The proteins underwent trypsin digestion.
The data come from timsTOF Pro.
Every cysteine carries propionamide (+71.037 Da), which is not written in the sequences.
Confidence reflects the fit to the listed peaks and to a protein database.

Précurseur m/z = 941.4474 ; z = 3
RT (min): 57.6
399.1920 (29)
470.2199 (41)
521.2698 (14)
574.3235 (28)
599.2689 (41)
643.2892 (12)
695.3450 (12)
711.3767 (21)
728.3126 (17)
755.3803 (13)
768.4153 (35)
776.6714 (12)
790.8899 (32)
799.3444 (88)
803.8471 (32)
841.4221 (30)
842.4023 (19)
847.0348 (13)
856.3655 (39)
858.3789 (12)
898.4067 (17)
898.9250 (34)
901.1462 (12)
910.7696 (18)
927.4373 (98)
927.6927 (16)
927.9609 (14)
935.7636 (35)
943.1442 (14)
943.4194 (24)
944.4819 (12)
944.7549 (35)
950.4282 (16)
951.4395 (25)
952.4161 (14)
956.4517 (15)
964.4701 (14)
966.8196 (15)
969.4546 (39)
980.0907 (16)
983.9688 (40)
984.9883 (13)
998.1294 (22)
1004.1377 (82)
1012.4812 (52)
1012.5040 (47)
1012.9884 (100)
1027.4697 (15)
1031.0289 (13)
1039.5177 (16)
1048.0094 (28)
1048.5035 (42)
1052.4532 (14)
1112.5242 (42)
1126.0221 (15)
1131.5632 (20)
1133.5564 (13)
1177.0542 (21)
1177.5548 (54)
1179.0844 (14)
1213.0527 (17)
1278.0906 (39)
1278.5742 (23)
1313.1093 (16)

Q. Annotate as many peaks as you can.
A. 574.3235 (y_5), 711.3767 (y_6), 768.4153 (y_7), 1039.5177 (y_10), 790.8899 (y_15++), 841.4221 (y_16++), 898.9250 (y_17++), 927.4373 (y_18++), 983.9688 (y_19++), 1012.4812 (y_20++), 1048.0094 (y_21++), 1112.5242 (y_22++), 1177.0542 (y_23++), 399.1920 (b_4), 470.2199 (b_5), 599.2689 (b_6), 728.3126 (b_7), 799.3444 (b_8), 856.3655 (b_9), 969.4546 (b_10), 951.4395 (b_10-H2O), 935.7636 (p-NH3+++), 1012.9884 (y_20++ 13C), 1048.5035 (y_21++ 13C), 1177.5548 (y_23++ 13C)

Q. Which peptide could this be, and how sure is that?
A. PTAEAEEAGIGDTPSLEDEAAGHVTQAR, probability 99%

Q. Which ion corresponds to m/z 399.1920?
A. The signal at m/z 399.1920 corresponds to b_4, namely the first 4 residues (PTAE), charge 1+.